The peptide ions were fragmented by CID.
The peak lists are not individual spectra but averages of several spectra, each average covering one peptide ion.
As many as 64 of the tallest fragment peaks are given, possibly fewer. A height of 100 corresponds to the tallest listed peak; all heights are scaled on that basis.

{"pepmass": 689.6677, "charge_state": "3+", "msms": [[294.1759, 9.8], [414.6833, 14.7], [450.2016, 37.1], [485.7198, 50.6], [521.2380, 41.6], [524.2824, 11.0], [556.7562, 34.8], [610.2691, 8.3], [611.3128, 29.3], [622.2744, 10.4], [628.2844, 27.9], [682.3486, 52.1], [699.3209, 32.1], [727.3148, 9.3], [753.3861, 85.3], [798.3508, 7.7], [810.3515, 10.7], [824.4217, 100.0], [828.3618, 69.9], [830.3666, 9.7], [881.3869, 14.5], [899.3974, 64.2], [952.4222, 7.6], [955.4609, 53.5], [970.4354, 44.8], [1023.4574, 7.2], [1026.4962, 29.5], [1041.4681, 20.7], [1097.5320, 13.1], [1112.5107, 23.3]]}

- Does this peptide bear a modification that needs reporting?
  Nope.

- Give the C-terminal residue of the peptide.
  Lysine, symbol K.

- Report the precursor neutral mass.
  Multiplying (m/z − 1.00728) by 3 gives a neutral mass of 2065.981 Da.

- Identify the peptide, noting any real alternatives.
  1. TPGSDVAAEAAAAMAAASMVFK (confident)

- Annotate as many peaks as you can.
  y2 294.18; y4 524.28; y5 611.31; y6 682.35; y7 753.39; y8 824.42; y9 955.46; y10 1026.50; y11 1097.53; b7 628.28; b8 699.32; b9 828.36; b10 899.40; b11 970.44; b12 1041.47; b13 1112.51; b7-H2O 610.27; b9-H2O 810.35; b10-H2O 881.39; b11-H2O 952.42; b12-H2O 1023.46

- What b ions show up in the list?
  b7, b8, b9, b10, b11, b12 and b13.

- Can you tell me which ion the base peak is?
  m/z 824.4217 corresponds to y8, i.e. the last 8 residues (AAASMVFK), charge 1+.

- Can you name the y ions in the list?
  y2, y4, y5, y6, y7, y8, y9, y10 and y11.

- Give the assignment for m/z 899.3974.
  m/z 899.3974 is assigned as b10, that is, the first 10 residues (TPGSDVAAEA), charge 1+.